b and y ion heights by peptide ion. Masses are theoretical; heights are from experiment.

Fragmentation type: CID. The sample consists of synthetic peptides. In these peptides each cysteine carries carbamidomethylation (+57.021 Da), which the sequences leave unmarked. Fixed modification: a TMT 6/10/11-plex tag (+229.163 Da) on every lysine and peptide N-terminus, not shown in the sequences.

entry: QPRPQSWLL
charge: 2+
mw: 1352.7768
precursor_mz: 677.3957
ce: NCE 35
mz: [245.186, 358.229, 418.751, 431.265, 462.267, 498.785, 518.297, 555.306, 611.383, 708.435, 743.409, 836.494, 923.526, 996.562, 1109.605, 1222.689]
intensity: [20, 310, 40, 10, 130, 20, 10, 510, 1000, 10, 70, 30, 40, 700, 100, 10]
ion: ["y2", "b1", "b5^2", "y3", "b6^2", "y8^2", "y4", "b7^2", "b3", "b4", "y6", "b5", "b6", "y8", "b7", "b8"]

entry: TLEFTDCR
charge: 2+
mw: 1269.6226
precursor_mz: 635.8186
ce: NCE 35
mz: [331.218, 335.150, 444.302, 573.345, 698.293, 720.413, 821.461, 827.335, 936.488, 940.419, 1096.518]
intensity: [20, 760, 30, 110, 70, 40, 30, 20, 1000, 40, 20]
ion: ["b1", "y2", "b2", "b3", "y5", "b4", "b5", "y6", "b6", "y7", "b7"]

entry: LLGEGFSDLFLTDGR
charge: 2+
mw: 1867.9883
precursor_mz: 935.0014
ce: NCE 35
mz: [343.254, 347.167, 448.215, 456.338, 512.259, 513.360, 561.299, 614.304, 642.402, 699.424, 708.367, 821.452, 846.492, 1023.511, 1048.551, 1161.635, 1170.579, 1227.600, 1308.704, 1356.643, 1413.664, 1421.788, 1522.835, 1526.749, 1637.862, 1694.884]
intensity: [230, 30, 30, 190, 10, 110, 60, 100, 320, 130, 100, 1000, 140, 130, 960, 190, 70, 380, 170, 70, 300, 120, 30, 260, 430, 30]
ion: ["b1", "y3", "y4", "b2", "y9^2", "b3", "y5", "y11^2", "b4", "b5", "y6", "y7", "b6", "y9", "b8", "b9", "y10", "y11", "b10", "y12", "y13", "b11", "b12", "y14", "b13", "b14"]

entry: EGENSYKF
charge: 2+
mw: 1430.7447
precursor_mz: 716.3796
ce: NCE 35
mz: [359.213, 416.234, 508.766, 523.344, 537.277, 545.277, 633.840, 659.320, 686.407, 746.352, 773.440, 887.482, 909.415, 1016.525, 1073.547]
intensity: [344, 133, 33, 311, 11, 478, 1000, 267, 267, 189, 267, 511, 244, 89, 578]
ion: ["b1", "b2", "y6^2", "y2", "y7^2", "b3", "b7^2", "b4", "y3", "b5", "y4", "y5", "b6", "y6", "y7"]

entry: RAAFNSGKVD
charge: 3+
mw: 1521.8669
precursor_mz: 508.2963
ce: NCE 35
mz: [193.639, 229.158, 233.113, 264.676, 324.200, 338.211, 367.716, 386.271, 395.232, 424.737, 438.748, 457.308, 467.259, 498.272, 528.346, 569.309, 590.371, 645.888, 647.393, 675.414, 695.422, 734.425, 789.457, 848.468]
intensity: [10, 140, 20, 20, 50, 30, 10, 50, 70, 60, 70, 30, 40, 30, 20, 30, 50, 170, 1000, 140, 20, 100, 20, 20]
ion: ["b1^2", "b2^2", "y2", "b3^2", "y4^2", "b4^2", "y5^2", "b1", "b5^2", "y6^2", "b6^2", "b2", "b7^2", "y7^2", "b3", "y9^2", "y3", "b8^2", "y4", "b4", "b9^2", "y5", "b5", "y6"]

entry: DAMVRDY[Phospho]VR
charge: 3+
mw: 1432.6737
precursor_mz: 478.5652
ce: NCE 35
mz: [175.119, 274.187, 345.197, 394.676, 401.726, 416.234, 444.210, 459.239, 509.731, 517.217, 545.249, 547.275, 580.754, 630.288, 632.244, 646.343, 887.414]
intensity: [150, 40, 410, 100, 190, 200, 70, 670, 40, 260, 1000, 480, 500, 670, 320, 140, 20]
ion: ["y1", "y2", "b1", "y5^2", "b5^2", "b2", "y6^2", "b6^2", "y7^2", "y3", "y8^2", "b3", "b7^2", "b8^2", "y4", "b4", "y6"]